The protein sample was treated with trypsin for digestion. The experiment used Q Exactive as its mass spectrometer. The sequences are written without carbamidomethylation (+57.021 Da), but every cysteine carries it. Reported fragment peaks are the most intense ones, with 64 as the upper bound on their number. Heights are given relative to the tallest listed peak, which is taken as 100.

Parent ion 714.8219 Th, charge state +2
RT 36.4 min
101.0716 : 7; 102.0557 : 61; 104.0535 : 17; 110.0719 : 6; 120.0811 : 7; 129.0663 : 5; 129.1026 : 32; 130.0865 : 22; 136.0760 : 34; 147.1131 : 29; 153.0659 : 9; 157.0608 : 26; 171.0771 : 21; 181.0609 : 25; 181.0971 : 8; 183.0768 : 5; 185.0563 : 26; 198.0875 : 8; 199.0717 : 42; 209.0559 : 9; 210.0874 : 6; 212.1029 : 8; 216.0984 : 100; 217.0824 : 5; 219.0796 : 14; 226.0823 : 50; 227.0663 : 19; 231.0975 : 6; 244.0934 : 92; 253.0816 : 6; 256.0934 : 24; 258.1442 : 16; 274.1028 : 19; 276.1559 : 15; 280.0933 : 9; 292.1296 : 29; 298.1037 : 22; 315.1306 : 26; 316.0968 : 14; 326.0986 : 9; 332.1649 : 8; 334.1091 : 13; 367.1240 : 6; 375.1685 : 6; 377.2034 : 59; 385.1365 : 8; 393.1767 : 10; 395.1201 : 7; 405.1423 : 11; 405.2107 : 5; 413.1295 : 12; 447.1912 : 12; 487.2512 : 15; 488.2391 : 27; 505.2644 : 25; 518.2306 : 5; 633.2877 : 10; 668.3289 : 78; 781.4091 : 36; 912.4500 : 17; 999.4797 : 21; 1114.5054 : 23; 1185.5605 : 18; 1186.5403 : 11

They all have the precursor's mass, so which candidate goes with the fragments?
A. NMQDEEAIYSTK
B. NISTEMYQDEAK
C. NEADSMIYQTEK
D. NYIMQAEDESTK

The answer is C. b and y ions that find a matching peak: 1 for A, 1 for B, 12 for C and 1 for D.

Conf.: 0.99
Annotated peaks:
216.0984	a2+
244.0934	b2+
668.3289	y5+
102.0557	imm(E)
377.2034	y3+
226.0823	b2-H2O+
781.4091	y6+
136.0760	imm(Y)
129.1026	y1-H2O+
292.1296	internal YQ
147.1131	y1+
488.2391	y4-NH3+
315.1306	b3+
505.2644	y4+
256.0934	internal ADS-H2O
1114.5054	y9+
298.1037	b3-NH3+
130.0865	y1-NH3+
999.4797	y8+
227.0663	b2-NH3+
274.1028	internal ADS
1185.5605	y10+
104.0535	imm(M)
912.4500	y7+
258.1442	y2-H2O+
276.1559	y2+
487.2512	y4-H2O+
316.0968	internal DSM-H2O
219.0796	internal SM
334.1091	internal DSM
413.1295	b4-NH3+
447.1912	internal DSMI
405.1423	internal ADSM
393.1767	internal YQT
332.1649	internal SMI
101.0716	imm(Q)
231.0975	internal TE
375.1685	internal YQT-H2O
405.2107	internal IYQ